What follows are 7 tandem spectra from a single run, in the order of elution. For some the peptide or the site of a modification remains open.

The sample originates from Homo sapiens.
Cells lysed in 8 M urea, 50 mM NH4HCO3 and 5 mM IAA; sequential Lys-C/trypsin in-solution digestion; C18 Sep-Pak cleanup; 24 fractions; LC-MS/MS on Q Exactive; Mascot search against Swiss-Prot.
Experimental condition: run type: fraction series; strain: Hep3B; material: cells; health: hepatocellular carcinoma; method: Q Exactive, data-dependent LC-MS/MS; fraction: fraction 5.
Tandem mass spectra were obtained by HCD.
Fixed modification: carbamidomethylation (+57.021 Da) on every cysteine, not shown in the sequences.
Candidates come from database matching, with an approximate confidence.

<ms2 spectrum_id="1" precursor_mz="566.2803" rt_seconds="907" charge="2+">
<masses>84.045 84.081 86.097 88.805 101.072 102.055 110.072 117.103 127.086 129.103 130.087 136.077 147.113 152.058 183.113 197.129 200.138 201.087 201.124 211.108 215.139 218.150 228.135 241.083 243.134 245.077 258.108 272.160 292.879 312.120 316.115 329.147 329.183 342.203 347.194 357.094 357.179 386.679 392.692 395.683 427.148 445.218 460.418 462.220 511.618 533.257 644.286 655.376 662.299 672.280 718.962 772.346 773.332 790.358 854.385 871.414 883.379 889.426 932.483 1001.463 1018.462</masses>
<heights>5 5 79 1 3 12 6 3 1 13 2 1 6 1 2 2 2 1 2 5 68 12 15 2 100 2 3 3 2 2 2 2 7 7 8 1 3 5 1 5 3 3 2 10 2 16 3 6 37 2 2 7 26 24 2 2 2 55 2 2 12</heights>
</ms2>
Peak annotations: y1 = 147.113, y2 = 218.150, y3 = 347.194, y4 = 462.220, y5 = 533.257, y6 = 662.299, y7 = 790.358, y7²⁺ = 395.683, y8 = 889.426, y8²⁺ = 445.218, y9 = 1018.462, b2 = 243.134, b3 = 342.203, y1-H2O = 129.103, y1-NH3 = 130.087, y2-H2O = 200.138, y2-NH3 = 201.124, y3-H2O = 329.183, y6-H2O = 644.286, y7-H2O = 772.346, y7-NH3 = 773.332, y7-H2O²⁺ = 386.679, y8-H2O = 871.414, a2 = 215.139, internal EA = 201.087, internal VQ = 228.135, internal DE = 245.077, internal QE = 258.108, internal EAD = 316.115, internal QEA = 329.147, internal EVQ = 357.179, immonium E-H2O = 84.045, immonium K-NH3 = 84.081, immonium L/I = 86.097, immonium Q = 101.072, immonium E = 102.055
Rank 1: LEVQEADEAK
ID confidence: secure
Lower-ranked matches: nothing close
Modifications: none
Elemental formula: C47H78N12O20
Matched intensity: 91%
Precursor neutral mass: 1130.546 Da

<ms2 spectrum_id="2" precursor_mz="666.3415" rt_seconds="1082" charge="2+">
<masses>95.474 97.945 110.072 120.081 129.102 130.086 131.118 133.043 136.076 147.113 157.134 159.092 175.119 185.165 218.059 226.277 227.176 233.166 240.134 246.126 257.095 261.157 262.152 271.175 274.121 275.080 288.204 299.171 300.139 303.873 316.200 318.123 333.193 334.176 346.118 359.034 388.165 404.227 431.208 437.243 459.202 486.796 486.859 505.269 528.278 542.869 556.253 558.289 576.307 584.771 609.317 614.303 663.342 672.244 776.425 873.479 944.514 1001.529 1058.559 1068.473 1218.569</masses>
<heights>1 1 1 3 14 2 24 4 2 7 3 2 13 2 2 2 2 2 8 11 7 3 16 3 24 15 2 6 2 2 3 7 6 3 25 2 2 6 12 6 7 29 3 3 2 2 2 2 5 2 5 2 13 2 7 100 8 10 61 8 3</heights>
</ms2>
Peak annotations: y1 = 175.119, y3 = 404.227, y4 = 505.269, y5 = 576.307, y6 = 663.342, y7 = 776.425, y8 = 873.479, y8²⁺ = 437.243, y9 = 944.514, y10 = 1001.529, y11 = 1058.559, b2 = 274.121, b4 = 388.165, b5 = 459.202, b6 = 556.253, a2 = 246.126, a5 = 431.208, internal CG = 218.059, internal CGG = 275.080, internal CGGA = 346.118, immonium C(cam) = 133.043
Rank 1: LCGGAPLSATTQR
ID confidence: secure
Lower-ranked matches: nothing close
Modifications: only the fixed ones
Elemental formula: C54H94N18O19S
Matched intensity: 63%
Precursor neutral mass: 1330.668 Da

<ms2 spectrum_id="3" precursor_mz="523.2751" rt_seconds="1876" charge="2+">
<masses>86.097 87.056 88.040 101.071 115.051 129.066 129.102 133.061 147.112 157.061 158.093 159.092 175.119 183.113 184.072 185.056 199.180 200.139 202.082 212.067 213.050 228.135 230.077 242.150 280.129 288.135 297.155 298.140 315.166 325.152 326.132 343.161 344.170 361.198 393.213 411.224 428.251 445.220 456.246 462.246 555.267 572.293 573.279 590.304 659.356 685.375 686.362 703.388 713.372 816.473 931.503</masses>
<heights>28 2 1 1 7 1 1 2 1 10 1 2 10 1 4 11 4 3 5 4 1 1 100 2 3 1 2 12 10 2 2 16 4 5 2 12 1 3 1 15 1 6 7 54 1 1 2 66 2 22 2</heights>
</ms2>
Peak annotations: y1 = 175.119, y2 = 361.198, y3 = 462.246, y4 = 590.304, y5 = 703.388, y6 = 816.473, y7 = 931.503, b2 = 230.077, b3 = 343.161, b4 = 456.246, y1-NH3 = 158.093, y2-NH3 = 344.170, y3-NH3 = 445.220, y4-H2O = 572.293, y4-NH3 = 573.279, y5-H2O = 685.375, y5-NH3 = 686.362, b2-H2O = 212.067, b2-NH3 = 213.050, b3-H2O = 325.152, b3-NH3 = 326.132, a1 = 87.056, a2 = 202.082, a3 = 315.166, a4 = 428.251, internal IQ = 242.150, internal TW = 288.135, immonium L/I = 86.097, immonium Q = 101.071, immonium W = 159.092
Rank 1: NN[+0.9840]IIQTWR
ID confidence: probable
Lower-ranked matches: N[+0.9840]NIIQTWR - outside chance
The doubt is over which residue is modified.
Modifications: deamidation on N2
Elemental formula: C46H72N14O14
Matched intensity: 82%
Precursor neutral mass: 1044.536 Da

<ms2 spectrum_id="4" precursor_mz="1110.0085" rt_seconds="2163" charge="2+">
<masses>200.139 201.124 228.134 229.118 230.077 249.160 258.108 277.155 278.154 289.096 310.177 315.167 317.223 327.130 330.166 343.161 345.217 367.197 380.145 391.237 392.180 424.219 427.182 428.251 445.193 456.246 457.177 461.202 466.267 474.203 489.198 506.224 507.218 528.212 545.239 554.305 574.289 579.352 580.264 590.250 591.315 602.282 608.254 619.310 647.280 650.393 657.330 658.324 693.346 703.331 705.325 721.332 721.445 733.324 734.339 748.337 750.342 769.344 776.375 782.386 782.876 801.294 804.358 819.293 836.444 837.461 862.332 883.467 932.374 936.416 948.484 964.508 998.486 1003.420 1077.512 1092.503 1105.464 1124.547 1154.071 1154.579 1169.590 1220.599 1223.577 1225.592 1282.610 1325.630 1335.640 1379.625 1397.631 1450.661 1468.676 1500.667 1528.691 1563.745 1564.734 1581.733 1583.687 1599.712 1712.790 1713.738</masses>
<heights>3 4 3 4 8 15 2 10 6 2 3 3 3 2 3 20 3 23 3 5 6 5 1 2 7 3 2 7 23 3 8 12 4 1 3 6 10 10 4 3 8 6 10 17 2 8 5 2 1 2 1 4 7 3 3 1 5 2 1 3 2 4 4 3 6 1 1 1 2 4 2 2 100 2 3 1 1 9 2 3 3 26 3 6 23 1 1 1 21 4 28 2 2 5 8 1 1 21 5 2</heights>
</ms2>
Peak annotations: y2 = 310.177, y3 = 367.197, y4 = 466.267, y5 = 579.352, y6 = 650.393, y8 = 836.444, y9 = 964.508, y10 = 1124.547, y11 = 1225.592, y12 = 1282.610, y13 = 1397.631, y14 = 1468.676, y15 = 1599.712, y16 = 1712.790, b2 = 277.155, b3 = 392.180, b4 = 506.224, b5 = 619.310, b6 = 750.342, b8 = 936.416, y13-H2O = 1379.625, y14-H2O = 1450.661, b4-NH3 = 489.198, b5-NH3 = 602.282, b6-NH3 = 733.324, b7-NH3 = 804.358, a2 = 249.160, a5 = 591.315, internal NL-CO = 200.139, internal ID-CO = 201.124, internal NL = 228.134, internal ID = 229.118, internal DN = 230.077, internal DAA = 258.108, internal CQ = 289.096, internal IDN = 343.161, internal IDNL = 456.246, internal DNLM = 474.203
Rank 1: YIDNLMADGTCQDAAIVGYK picked at isotope +1
ID confidence: probable
Lower-ranked matches: nothing close
Modifications: only the fixed ones
Elemental formula: C95H148N24O33S2
Matched intensity: 52%
Precursor neutral mass: 2218.002 Da (M+1 peak)

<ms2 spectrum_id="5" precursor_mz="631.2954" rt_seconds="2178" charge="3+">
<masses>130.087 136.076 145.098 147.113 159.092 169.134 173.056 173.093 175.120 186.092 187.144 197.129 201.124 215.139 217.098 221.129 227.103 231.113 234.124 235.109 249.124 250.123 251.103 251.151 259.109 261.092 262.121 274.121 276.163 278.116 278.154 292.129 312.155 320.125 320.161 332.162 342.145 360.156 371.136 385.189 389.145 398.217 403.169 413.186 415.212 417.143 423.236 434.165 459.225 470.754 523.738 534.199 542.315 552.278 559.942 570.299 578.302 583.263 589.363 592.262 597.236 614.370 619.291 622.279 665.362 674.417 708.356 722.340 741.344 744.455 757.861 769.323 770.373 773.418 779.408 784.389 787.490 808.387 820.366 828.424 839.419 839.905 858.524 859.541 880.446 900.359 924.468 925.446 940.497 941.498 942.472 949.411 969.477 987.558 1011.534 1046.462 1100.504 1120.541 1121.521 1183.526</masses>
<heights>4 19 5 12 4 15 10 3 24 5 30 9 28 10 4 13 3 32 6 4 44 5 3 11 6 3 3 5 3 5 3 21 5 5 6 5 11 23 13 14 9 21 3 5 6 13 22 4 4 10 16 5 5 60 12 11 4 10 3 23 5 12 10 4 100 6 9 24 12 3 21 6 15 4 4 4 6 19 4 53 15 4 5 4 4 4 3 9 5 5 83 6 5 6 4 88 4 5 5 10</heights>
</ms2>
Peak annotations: y1 = 147.113, y2 = 278.154, y3 = 415.212, y6 = 820.366, y7 = 949.411, y8 = 1046.462, y8²⁺ = 523.738, y9 = 1183.526, y9²⁺ = 592.262, y11²⁺ = 722.340, y12²⁺ = 757.861, y13²⁺ = 808.387, y1-NH3 = 130.087, y9-H2O²⁺ = 583.263, b2-H2O = 259.109, b3-H2O = 360.156, a2 = 249.124, internal FTA = 320.161, internal FLH = 398.217
Rank 1: EFTAFLHPEEFEHMK
ID confidence: secure
Lower-ranked matches: nothing close
Modifications: none
Elemental formula: C88H122N20O25S
Matched intensity: 27%
Precursor neutral mass: 1890.864 Da

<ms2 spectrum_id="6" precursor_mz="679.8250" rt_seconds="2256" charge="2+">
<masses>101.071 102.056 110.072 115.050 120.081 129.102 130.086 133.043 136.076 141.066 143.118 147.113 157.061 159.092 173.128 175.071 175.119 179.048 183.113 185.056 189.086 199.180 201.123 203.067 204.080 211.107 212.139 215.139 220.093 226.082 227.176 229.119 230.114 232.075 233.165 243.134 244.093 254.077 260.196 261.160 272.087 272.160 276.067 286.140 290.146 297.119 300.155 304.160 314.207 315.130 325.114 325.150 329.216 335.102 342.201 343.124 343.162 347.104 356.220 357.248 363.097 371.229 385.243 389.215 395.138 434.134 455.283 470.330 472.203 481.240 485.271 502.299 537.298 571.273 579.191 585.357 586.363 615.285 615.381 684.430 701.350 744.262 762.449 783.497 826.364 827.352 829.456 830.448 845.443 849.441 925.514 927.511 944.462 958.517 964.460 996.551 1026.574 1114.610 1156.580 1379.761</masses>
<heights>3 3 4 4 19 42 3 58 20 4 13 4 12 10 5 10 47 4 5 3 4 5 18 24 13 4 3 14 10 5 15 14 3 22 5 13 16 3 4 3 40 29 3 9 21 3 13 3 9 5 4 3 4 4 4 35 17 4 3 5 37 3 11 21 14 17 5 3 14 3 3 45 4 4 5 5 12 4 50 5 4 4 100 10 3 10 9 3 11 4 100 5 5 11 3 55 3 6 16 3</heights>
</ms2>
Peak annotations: y1 = 175.119, y2 = 290.146, y3 = 389.215, y4 = 502.299, y5 = 615.381, y6 = 762.449, y7 = 925.514, y8 = 996.551, y9 = 1156.580, b2 = 203.067, b3 = 363.097, b4 = 434.134, b6 = 744.262, y4-NH3 = 485.271, b2-H2O = 185.056, b5-H2O = 579.191, a2 = 175.071, a3 = 335.102, internal IL-CO = 199.180, internal CA-CO = 204.080, internal IL = 227.176, internal CA = 232.075, internal FI-CO = 233.165, internal FI = 261.160, internal DC = 276.067, internal DCA = 347.104, internal CAY = 395.138, immonium F = 120.081, immonium C(cam) = 133.043, immonium Y = 136.076
Rank 1: SDCAYFILVDR
ID confidence: secure
Lower-ranked matches: nothing close
Modifications: only the fixed ones
Elemental formula: C60H91N15O19S
Matched intensity: 56%
Precursor neutral mass: 1357.635 Da

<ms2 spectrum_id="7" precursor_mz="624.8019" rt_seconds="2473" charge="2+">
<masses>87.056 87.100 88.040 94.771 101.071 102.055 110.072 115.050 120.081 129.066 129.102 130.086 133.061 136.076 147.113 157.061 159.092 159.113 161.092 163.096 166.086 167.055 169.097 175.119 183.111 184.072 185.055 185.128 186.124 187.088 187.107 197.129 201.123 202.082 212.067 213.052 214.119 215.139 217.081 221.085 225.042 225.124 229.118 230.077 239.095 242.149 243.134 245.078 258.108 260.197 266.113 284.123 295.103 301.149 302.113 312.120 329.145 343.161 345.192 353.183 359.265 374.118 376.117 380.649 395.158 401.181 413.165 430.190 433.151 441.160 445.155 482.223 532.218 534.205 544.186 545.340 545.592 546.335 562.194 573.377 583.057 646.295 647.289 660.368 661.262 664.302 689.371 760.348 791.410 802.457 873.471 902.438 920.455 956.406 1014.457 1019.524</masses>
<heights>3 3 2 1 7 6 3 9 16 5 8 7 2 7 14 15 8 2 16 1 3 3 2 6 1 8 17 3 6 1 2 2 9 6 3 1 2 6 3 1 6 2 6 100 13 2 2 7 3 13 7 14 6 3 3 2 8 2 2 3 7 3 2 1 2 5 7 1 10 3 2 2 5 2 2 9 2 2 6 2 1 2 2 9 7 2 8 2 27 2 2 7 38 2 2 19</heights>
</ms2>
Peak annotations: y1 = 147.113, y2 = 260.197, y3 = 359.265, y4 = 545.340, y5 = 660.368, y6 = 791.410, y7 = 920.455, y8 = 1019.524, b2 = 230.077, b3 = 329.145, y1-H2O = 129.102, y1-NH3 = 130.086, y7-H2O = 902.438, b2-H2O = 212.067, b2-NH3 = 213.052, b3-NH3 = 312.120, b4-NH3 = 441.160, a1 = 87.056, a2 = 202.082, a3 = 301.149, internal VE-CO = 201.123, internal VE = 229.118, internal DW = 302.113, internal EMD = 376.117, internal DWV = 401.181, internal MDW = 433.151, internal MDWV = 532.218, internal EMDW = 562.194, immonium D = 88.040, immonium E = 102.055, immonium W = 159.092
Rank 1: NN[+0.9840]VEMDWVLK
ID confidence: favoured
Lower-ranked matches: N[+0.9840]NVEMDWVLK - outside chance
The doubt is over which residue is modified.
Precursor neutral mass: 1247.589 Da